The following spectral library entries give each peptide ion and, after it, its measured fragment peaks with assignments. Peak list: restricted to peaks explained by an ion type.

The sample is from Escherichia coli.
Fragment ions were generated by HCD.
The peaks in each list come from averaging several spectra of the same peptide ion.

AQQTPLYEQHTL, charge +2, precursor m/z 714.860
101.071 : 40% = immonium Q,
110.072 : 46% = immonium H,
136.076 : 20% = immonium Y,
183.077 : 48% = b2-NH3,
200.103 : 100% = b2,
202.119 : 12% = int QT-CO,
212.103 : 24% = int QT-H2O,
230.113 : 35% = int QT,
311.135 : 15% = b3-NH3,
328.161 : 28% = b3,
352.198 : 16% = y3-H2O,
370.208 : 24% = y3,
429.209 : 17% = b4,
627.311 : 12% = y5,
768.366 : 15% = int PLYEQH,
790.367 : 14% = y6,
982.497 : 14% = y8-H2O,
1000.510 : 56% = y8,
1101.560 : 13% = y9
Match probability: 99%

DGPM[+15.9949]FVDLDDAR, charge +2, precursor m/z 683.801
120.081 : 57% = immonium F,
175.119 : 42% = y1,
245.096 : 29% = int PM[+15.9949],
246.156 : 76% = y2,
252.098 : 16% = b3-H2O,
270.108 : 26% = b3,
361.183 : 18% = y3,
399.133 : 24% = b4-H2O,
417.143 : 19% = b4,
476.211 : 14% = y4,
565.777 : 17% = y10-CH4SO++,
589.294 : 36% = y5,
597.776 : 49% = y10++,
651.799 : 14% = p-CH4SO++,
704.320 : 100% = y6,
803.388 : 83% = y7,
950.457 : 94% = y8,
1097.491 : 18% = y9
Match probability: 99%

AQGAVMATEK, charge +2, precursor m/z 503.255
72.081 : 74% = immonium V,
84.045 : 17% = immonium E-H2O,
84.081 : 100% = immonium K-NH3,
101.071 : 15% = immonium Q,
102.055 : 17% = immonium E,
129.102 : 99% = y1-H2O,
130.086 : 15% = y1-NH3,
147.113 : 35% = y1,
183.076 : 67% = b2-NH3,
200.103 : 73% = b2,
257.124 : 22% = b3,
377.203 : 24% = y3,
448.240 : 22% = y4,
458.731 : 19% = y9-H2O++,
579.280 : 33% = y5,
678.349 : 21% = y6,
806.407 : 98% = y8,
917.438 : 17% = y9-NH3
Match probability: 99%

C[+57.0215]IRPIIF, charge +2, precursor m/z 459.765
70.066 : 30% = immonium P,
86.097 : 100% = immonium L/I,
120.081 : 32% = immonium F,
166.086 : 29% = y1,
183.149 : 13% = int PI-CO,
211.144 : 6% = int PI,
246.127 : 5% = a2,
261.156 : 3% = y2-H2O,
279.170 : 3% = y2,
430.222 : 7% = b3,
612.364 : 8% = a5,
640.359 : 15% = b5,
725.448 : 4% = a6,
753.442 : 2% = b6
Match probability: 98%